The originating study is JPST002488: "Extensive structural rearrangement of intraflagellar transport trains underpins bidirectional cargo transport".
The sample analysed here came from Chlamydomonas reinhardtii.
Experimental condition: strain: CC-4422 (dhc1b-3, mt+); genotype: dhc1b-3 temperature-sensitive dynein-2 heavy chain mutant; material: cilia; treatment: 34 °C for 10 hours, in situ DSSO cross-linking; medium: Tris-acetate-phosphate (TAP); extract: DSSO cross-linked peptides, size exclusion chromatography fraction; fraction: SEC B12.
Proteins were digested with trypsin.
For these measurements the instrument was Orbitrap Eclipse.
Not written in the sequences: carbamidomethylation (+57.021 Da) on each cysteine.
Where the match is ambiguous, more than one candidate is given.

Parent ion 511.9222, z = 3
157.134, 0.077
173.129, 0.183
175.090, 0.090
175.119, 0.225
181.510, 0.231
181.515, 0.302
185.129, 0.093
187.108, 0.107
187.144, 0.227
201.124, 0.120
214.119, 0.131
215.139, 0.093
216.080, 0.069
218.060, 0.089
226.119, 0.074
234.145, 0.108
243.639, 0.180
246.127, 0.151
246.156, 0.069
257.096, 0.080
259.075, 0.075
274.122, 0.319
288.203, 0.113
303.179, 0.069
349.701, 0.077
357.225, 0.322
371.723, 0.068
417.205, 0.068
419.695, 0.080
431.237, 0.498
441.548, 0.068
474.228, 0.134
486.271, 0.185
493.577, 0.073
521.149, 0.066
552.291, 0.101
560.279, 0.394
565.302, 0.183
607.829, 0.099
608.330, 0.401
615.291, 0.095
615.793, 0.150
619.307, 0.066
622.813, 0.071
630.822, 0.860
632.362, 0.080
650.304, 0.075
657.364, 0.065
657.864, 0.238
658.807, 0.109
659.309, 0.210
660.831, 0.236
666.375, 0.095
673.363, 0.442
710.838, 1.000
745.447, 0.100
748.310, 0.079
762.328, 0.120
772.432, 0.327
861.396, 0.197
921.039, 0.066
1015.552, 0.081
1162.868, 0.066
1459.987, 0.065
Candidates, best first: {"ICMNDKVLEGAQR": 0.99}
Molecular formula: C62H108N20O21S2
Calculated monoisotopic mass: 1532.7439 Da
Matched intensity: 46%
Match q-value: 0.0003
From protein: Uncharacterized protein (CHLRE_03g187150v5, A0A2K3DY36)
Location: 331-343
Measured neutral mass: 1532.745 Da
Fragment matches:
mz,ion
175.119,y1
246.127,a2
274.122,b2
303.179,y2
431.237,y4
474.228,y12(3+)
521.149,CMND internal
560.279,y5
565.302,y10(2+)
630.822,y11(2+)
673.363,y6
710.838,y12(2+)
762.328,b6
772.432,y7
861.396,b7
1015.552,y9